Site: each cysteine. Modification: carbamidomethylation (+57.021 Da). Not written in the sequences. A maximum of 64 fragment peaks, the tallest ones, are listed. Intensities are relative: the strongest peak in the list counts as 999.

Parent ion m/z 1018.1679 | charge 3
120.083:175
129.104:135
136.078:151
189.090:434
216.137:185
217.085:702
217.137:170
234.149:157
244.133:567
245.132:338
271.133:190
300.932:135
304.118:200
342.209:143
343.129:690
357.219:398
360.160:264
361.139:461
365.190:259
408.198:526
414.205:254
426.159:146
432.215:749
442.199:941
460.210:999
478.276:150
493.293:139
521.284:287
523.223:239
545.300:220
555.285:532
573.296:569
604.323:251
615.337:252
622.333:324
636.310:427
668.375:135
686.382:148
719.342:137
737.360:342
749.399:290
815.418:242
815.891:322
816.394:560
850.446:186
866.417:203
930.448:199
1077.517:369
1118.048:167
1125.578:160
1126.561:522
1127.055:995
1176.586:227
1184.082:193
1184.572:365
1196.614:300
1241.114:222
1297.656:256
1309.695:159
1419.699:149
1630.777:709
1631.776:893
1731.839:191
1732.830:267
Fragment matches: 234.15: y2+ +SK, 365.19: y3+ +M, 478.28: y4+ +L, 615.34: y5+ +H, 815.42: y7+ +AE, 930.45: y8+ +D, 1077.52: y9+ +F, 1176.59: y10+ +V, 1630.78: y14+, 815.89: y14++, 866.42: y15++ +T, 1126.56: y19++, 217.09: b2+ +SE, 304.12: b3+ +S, 361.14: b4+ +G, 460.21: b5+ +V, 573.30: b6+ +I, 686.38: b7+ +I, 129.10: y1-H2O+, 216.14: y2-H2O+, 1118.05: y19-NH3++, 343.13: b4-H2O+, 442.20: b5-H2O+, 555.29: b6-H2O+, 668.38: b7-H2O+, 1731.84: b16-NH3+, 189.09: a2+, 432.22: a5+, 545.30: a6+, 217.14: internal-PF-CO, 244.13: internal-SGV, 245.13: internal-PF, 342.21: internal-IID, 357.22: internal-SGVI, 360.16: internal-DPF, 408.20: internal-PFY, 521.28: internal-PFYL, 523.22: internal-DPFY, 622.33: internal-PFYLT, 120.08: immonium F, 136.08: immonium Y, 816.39: y14++ isotope, 1127.06: y19++ isotope, 1631.78: y14+ isotope, 1732.83: b16-NH3+ isotope
First choice: SESGVIIDPFYLTPDNQVFDAEHLMSK
Probability correct: 0.90
Chemical formula: C137H206N32O45S
Theoretical neutral mass: 3051.4536 Da
Error: +9.3 ppm
Explained intensity: 80%
Cleavages seen: 17 of 26
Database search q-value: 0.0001
Source protein: Inosine-5'-monophosphate dehydrogenase (guaB, A0A1D2KFH5)
Residues: 91-117
Protein's organism: Brochothrix thermosphacta
Precursor neutral mass: 3051.482 Da
Residues whose order the peaks leave open: S1-E2, P9-L12, P14-Q17, A21-E22, S26-K27

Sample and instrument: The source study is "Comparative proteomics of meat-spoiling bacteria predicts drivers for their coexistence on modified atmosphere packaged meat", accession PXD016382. Sample conditions: material: bacterial cells; medium: meat simulation medium; time: exponential growth phase. Cleaved with trypsin. The instrument in this experiment was Q Exactive HF-X; ions were fragmented by HCD.